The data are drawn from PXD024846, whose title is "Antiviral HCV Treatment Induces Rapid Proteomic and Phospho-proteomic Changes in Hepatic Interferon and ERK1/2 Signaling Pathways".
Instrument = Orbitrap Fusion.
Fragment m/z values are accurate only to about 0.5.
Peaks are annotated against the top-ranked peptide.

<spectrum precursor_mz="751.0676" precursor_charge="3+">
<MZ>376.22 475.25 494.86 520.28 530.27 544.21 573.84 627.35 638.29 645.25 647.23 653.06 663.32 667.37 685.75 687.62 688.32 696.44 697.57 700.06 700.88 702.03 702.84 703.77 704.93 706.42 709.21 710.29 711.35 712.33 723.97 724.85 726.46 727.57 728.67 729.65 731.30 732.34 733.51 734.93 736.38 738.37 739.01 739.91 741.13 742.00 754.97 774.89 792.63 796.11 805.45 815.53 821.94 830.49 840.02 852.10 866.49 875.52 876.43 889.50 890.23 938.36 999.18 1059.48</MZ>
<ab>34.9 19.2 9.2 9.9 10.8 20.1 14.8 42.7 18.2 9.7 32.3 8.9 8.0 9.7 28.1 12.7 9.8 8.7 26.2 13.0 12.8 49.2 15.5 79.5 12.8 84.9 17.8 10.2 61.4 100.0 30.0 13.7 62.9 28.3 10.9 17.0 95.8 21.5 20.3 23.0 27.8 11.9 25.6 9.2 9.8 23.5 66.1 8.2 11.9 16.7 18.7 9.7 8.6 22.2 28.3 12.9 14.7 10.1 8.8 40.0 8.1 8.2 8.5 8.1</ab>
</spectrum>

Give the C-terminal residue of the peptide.
Lysine, symbol K.

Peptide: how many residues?
Peptide length = 16 residues.

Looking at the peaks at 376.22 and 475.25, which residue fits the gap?
The difference is 99.03, which corresponds to valine (V), residue mass 99.07.

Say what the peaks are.
y1 = 376.22; y2 = 475.25; y5 = 830.49; y14++ = 890.23; b7++ = 494.86; b8 = 1059.48; b8++ = 530.27; b9++ = 573.84; b10++ = 647.23; b11++ = 711.35; b12++ = 754.97; b13++ = 805.45; y13-H3PO4++ = 792.63; b14-H3PO4++ = 840.02

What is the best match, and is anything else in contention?
(tmt)-SRPFTVAASFQSTS(ph)VK(tmt)
Posterior probability: 0.95

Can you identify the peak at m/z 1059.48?
You are looking at b8 at m/z 1059.48, which corresponds to the first 8 residues (SRPFTVAA), charge 1+.

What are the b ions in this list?
b7, b8, b9, b10, b11, b12 and b13.